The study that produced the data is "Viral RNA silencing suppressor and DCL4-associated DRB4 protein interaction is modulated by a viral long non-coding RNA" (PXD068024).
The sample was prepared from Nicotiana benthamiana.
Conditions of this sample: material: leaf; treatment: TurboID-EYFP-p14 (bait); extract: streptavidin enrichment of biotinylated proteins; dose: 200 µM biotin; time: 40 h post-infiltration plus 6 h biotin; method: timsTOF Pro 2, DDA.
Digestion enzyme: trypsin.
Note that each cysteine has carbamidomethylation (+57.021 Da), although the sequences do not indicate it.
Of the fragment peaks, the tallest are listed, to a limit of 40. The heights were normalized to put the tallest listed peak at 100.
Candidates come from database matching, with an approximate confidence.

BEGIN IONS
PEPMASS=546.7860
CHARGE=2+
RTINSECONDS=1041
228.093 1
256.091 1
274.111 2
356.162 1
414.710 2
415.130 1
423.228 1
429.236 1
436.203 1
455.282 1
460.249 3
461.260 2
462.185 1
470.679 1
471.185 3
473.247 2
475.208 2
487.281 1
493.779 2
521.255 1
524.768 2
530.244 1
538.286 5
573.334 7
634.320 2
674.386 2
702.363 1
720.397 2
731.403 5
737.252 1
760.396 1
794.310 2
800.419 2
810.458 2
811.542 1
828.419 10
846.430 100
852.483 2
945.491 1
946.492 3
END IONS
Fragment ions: y4 at 460.249; y5 +I at 573.334; y6 +T at 674.386; y7 +G at 731.403; y8 +N(deam) at 846.430; y9 +V at 945.491; y9^2 at 473.247; y8-H2O at 828.419; y8-H2O^2 at 414.710
Leading candidate: FVN(deam)GTIVGER
Certainty: 99%
PTMs: deamidation on N3; Elemental formula: C48H77N13O16; Monoisotopic mass: 1091.5611 Da; Error: -3.4 ppm; Matched intensity: 71%; Measured neutral mass: 1091.557 Da